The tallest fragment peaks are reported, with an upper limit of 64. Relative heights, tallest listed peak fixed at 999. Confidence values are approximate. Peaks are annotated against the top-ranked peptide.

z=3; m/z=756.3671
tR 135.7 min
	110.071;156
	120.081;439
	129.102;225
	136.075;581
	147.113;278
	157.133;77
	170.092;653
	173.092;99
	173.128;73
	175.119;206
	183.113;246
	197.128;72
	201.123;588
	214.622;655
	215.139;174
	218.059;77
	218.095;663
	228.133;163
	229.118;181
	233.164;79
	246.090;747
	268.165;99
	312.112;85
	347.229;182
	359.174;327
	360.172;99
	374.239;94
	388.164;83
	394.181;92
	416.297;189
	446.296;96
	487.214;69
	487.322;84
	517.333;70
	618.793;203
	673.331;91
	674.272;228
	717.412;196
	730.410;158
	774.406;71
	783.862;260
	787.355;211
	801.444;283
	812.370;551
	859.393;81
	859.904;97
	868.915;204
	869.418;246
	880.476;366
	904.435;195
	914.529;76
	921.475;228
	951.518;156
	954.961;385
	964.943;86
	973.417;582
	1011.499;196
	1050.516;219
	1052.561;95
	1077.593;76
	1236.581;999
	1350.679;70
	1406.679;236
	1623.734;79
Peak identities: 175.119 = y1 +R, 416.297 = y3 +KL, 774.406 = y6 +NED, 921.475 = y7 +F, 1050.516 = y8 +E, 1236.581 = y10 +GE, 618.793 = y10(2+), 1406.679 = y12 +GI, 783.862 = y13(2+) +C[+57.0215], 1623.734 = y14 +G, 812.370 = y14(2+), 868.915 = y15(2+) +L, 904.435 = y16(2+) +A, 954.961 = y17(2+) +T, 1011.499 = y18(2+) +I, 246.090 = b2 +NM, 359.174 = b3 +I, 859.904 = y15-18(2+), 218.095 = a2, 173.092 = int(TA), 197.128 = int(IT-18), 215.139 = int(IT), 218.059 = int(GC[+57.0215]), 228.133 = int(GIG), 388.164 = int(LGC[+57.0215]G), 487.214 = int(NEDK), 120.081 = imm F, 869.418 = y15(2+) M+1
Sequence: NMITALGC[+57.0215]GIGEEFNEDKLR
Posterior probability: 99%
Could also be: -
Formula: C95H155N27O33S2 | Calculated monoisotopic mass: 2266.0722 Da | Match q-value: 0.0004 | Measured neutral mass: 2266.079 Da

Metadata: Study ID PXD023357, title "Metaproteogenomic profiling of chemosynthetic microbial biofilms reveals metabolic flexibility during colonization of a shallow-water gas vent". Sample details: organism: microbial mat metagenome (Epsilon- and Gammaproteobacteria); material: filamentous microbial biofilm; setting: shallow-water marine gas vent, about 3 m depth; extract: total protein, Laemmli buffer and urea, in-gel trypsin digest; method: label-free nanoLC-MS/MS, C18, Q Exactive HF, data-dependent acquisition. The digestion used trypsin.